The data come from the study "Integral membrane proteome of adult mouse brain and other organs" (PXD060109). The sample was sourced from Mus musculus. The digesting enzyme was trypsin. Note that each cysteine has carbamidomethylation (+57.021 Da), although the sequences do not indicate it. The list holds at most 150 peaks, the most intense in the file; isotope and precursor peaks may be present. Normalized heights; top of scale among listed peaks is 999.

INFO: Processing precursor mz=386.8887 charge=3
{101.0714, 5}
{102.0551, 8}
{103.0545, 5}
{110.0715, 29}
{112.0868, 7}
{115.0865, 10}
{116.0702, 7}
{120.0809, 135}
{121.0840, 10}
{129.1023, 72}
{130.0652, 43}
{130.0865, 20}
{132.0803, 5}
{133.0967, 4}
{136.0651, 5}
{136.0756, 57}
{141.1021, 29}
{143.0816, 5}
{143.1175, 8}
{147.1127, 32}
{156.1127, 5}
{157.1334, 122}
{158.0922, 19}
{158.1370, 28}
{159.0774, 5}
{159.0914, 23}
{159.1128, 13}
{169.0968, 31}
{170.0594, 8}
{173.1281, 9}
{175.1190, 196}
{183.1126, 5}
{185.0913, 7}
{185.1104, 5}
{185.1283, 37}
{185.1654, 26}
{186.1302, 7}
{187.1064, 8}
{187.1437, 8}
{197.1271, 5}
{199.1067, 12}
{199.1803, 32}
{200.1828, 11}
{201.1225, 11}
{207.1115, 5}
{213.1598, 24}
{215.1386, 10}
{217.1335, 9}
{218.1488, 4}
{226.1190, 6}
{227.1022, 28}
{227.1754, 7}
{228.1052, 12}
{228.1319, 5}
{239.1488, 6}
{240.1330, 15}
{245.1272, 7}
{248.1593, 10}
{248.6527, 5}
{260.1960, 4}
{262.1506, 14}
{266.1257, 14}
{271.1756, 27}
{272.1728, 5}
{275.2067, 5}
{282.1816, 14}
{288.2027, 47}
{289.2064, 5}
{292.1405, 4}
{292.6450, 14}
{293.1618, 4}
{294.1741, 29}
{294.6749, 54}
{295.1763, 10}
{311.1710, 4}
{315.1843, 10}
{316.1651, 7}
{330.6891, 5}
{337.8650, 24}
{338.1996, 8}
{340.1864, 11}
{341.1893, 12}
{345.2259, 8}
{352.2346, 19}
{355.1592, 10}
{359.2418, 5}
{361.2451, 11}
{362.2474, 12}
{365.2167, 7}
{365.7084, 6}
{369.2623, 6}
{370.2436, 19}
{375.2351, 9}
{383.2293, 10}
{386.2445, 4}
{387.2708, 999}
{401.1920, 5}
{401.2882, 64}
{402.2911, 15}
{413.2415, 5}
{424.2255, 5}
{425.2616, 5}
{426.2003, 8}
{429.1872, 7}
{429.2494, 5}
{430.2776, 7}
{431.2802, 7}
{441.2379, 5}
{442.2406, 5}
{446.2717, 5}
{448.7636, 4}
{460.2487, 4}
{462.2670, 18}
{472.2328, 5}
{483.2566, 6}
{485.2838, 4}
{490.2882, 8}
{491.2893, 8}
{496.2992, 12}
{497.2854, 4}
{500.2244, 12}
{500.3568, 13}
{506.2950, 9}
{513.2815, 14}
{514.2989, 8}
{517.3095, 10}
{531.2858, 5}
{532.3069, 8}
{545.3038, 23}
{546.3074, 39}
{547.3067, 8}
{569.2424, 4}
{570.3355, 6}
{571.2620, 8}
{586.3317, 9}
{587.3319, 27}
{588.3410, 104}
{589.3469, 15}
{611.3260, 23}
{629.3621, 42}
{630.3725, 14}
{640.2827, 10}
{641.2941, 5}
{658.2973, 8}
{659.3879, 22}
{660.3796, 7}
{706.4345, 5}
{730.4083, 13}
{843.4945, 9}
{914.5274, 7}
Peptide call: FPALTPEQKK
How sure: 0.99
PTMs: none
Chemical formula: C54H87N13O15
Explained intensity: 14%
Backbone bonds with an ion: 8 of 9
From protein: Fructose-bisphosphate aldolase B (Aldob, Q91Y97)
Residues: 5-14
Organism: Mus musculus
Measured neutral mass: 1157.644 Da
Order not fixed by the main ion series: E7-Q8
Annotated peaks:
- 101.0714: imm(Q)
- 102.0551: imm(E)
- 120.0809: imm(F)
- 121.0840: imm(F) isotope
- 129.1023: y1-H2O
- 130.0865: y1-NH3
- 147.1127: y1
- 217.1335: a2
- 245.1272: b2
- 275.2067: y2
- 315.1843: y5(2+)
- 316.1651: b3
- 337.8650: y9(3+)
- 338.1996: y9(3+) isotope
- 365.7084: y6(2+)
- 413.2415: y7-H2O(2+)
- 429.2494: b4
- 448.7636: y8-H2O(2+)
- 497.2854: y9-H2O(2+)
- 506.2950: y9(2+)
- 514.2989: y4-H2O
- 532.3069: y4
- 629.3621: y5
- 730.4083: y6
- 843.4945: y7
- 914.5274: y8